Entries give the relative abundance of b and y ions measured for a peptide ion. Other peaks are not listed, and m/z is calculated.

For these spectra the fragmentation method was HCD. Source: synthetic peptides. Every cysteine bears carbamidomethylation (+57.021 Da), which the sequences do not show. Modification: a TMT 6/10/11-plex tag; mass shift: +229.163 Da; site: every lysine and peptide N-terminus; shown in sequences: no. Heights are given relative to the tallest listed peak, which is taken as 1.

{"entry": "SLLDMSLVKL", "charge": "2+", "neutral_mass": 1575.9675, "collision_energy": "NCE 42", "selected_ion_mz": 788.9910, "mzs": [317.202,430.286,489.360,543.370,588.428,658.397,701.512,723.444,788.544,876.470,919.585,989.554,1034.612,1088.622,1147.696,1260.780], "intensities": [0.66,0.51,0.47,0.22,0.24,1.00,0.09,0.06,0.16,0.44,0.16,0.21,0.12,0.13,0.06,0.03], "ion": ["b(1)","b(2)","y(2)","b(3)","y(3)","b(4)","y(4)","b(9)(2+)","y(5)","b(6)","y(6)","b(7)","y(7)","b(8)","y(8)","y(9)"]}

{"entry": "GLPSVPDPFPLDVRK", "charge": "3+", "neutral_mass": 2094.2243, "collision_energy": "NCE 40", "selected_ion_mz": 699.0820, "mzs": [266.692,287.192,316.226,373.740,376.276,400.276,478.808,497.328,532.377,552.342,584.361,600.869,631.445,683.429,706.909,746.472,848.485,859.556,895.509,956.609,1103.677,1139.630,1200.730,1412.810], "intensities": [0.02,0.38,0.66,0.02,0.18,0.55,0.26,0.03,0.02,0.09,0.35,1.00,0.30,0.29,0.06,0.03,0.03,0.02,0.39,0.27,0.04,0.02,0.25,0.05], "ion": ["y(2)(2+)","b(1)","y(3)(2+)","y(4)(2+)","y(1)","b(2)","y(6)(2+)","b(3)","y(2)","y(7)(2+)","b(4)","y(8)(2+)","y(3)","b(5)","y(10)(2+)","y(4)","y(13)(2+)","y(5)","b(7)","y(6)","y(7)","b(9)","y(8)","y(10)"]}

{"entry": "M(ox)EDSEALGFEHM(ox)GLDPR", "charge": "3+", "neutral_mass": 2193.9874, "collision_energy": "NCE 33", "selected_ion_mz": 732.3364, "mzs": [175.119,272.172,621.275,746.335,787.867,819.852,837.350,841.398,845.380,908.387,962.419,1021.471,1078.492,1225.561,1354.603], "intensities": [0.10,1.00,0.02,0.04,0.03,0.01,0.03,0.02,0.01,0.05,0.09,0.02,0.03,0.01,0.03], "ion": ["y(1)","y(2)","b(3)","b(11)(2+)","y(14)(2+)","b(12)(2+)","b(5)","y(7)","y(15)(2+)","b(6)","b(15)(2+)","b(7)","b(8)","b(9)","b(10)"]}

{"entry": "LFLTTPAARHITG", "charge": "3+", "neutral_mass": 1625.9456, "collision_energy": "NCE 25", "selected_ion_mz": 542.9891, "mzs": [177.087,290.171,327.688,343.254,411.733,462.257,490.323,583.331,600.869,603.407,654.368,669.398,704.454,725.405,725.940,805.502,822.458,923.506], "intensities": [0.15,0.02,0.02,0.02,1.00,0.16,0.12,0.02,0.03,0.20,0.07,0.37,0.27,0.09,0.21,0.37,0.70,0.05], "ion": ["y(2)","y(3)","y(6)(2+)","b(1)","y(8)(2+)","y(9)(2+)","b(2)","y(5)","b(9)(2+)","b(3)","y(6)","b(10)(2+)","b(4)","y(7)","b(11)(2+)","b(5)","y(8)","y(9)"]}